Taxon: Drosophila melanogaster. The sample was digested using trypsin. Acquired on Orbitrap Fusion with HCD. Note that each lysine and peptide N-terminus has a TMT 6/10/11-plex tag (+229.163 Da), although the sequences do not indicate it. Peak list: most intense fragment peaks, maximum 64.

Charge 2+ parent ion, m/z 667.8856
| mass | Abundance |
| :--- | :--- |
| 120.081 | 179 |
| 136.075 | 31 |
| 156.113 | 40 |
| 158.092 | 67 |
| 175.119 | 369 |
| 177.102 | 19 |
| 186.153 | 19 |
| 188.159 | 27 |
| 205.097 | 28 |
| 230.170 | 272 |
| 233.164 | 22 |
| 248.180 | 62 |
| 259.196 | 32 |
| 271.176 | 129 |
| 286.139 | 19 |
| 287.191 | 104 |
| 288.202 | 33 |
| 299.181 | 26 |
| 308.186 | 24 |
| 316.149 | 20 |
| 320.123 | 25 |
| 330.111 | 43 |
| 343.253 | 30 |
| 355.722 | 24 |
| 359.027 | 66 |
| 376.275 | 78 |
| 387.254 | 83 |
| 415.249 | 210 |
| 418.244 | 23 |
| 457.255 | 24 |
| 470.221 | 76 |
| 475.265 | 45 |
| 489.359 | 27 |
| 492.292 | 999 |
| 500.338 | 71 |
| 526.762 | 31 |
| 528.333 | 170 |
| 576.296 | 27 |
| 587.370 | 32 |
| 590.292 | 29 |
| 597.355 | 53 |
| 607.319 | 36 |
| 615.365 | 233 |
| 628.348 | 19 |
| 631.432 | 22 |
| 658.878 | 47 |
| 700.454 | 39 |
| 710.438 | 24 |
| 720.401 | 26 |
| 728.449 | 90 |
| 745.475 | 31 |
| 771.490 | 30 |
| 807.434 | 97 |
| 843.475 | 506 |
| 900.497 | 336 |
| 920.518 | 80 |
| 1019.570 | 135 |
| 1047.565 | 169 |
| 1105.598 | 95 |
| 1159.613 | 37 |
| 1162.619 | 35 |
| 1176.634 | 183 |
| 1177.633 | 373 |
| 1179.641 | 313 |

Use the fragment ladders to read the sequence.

Precursor m/z = 667.8856, charge = 2+, neutral mass = 1333.757 Da.

y series read C-terminus first; origin at water plus a proton (19.018):
y1 175.119: +156.101 = R
y2 288.202: +113.083 = L/I
y4 492.292: +204.090 = possibly F + G (order not shown)
y5 607.319: +115.027 = D
y6 720.401: +113.082 = L/I
y7 807.434: +87.033 = S
y8 920.518: +113.084 = L/I
Whole peptide (MH+) minus the last y ion: 414.25 = possibly A + N, or G + Q, after taking off the terminal +229.16 (order not shown)

Reading the b ions from the N-terminus, with a proton (1.007) as the start:
b1 287.191: +286.184 = G with the terminal +229.16
b2 415.249: +128.058 = Q
b3 528.333: +113.084 = L/I
b4 615.365: +87.032 = S
b5 728.449: +113.084 = L/I
b6 843.475: +115.026 = D
b7 900.497: +57.022 = G
b8 1047.565: +147.068 = F
Last b ion to whole peptide (MH+, less water): 269.19 = possibly L/I + R (order not shown)

Sequence matched: GQLSLDGFLR (theoretical mass 1333.756 Da). The mass differences alone cannot distinguish L from I.

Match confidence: 0.99
Fragment annotation:
492.29,y4
843.48,b6
175.12,y1
900.50,b7
230.17,intact tag
615.37,b4
415.25,b2
120.08,immonium F
528.33,b3
1047.57,b8
1019.57,a8
271.18,y2-NH3
287.19,b1
807.43,y7
728.45,b5
387.25,a2
920.52,y8
500.34,a3
158.09,y1-NH3
597.36,b4-H2O
658.88,prec-H2O++
475.27,y4-NH3
700.45,a5
607.32,y5
288.20,y2
259.20,a1
587.37,a4
590.29,y5-NH3
205.10,int GF
720.40,y6
320.12,int DGF
710.44,b5-H2O
418.24,y3-NH3
316.15,int SLD
177.10,int GF-CO
286.14,int LDG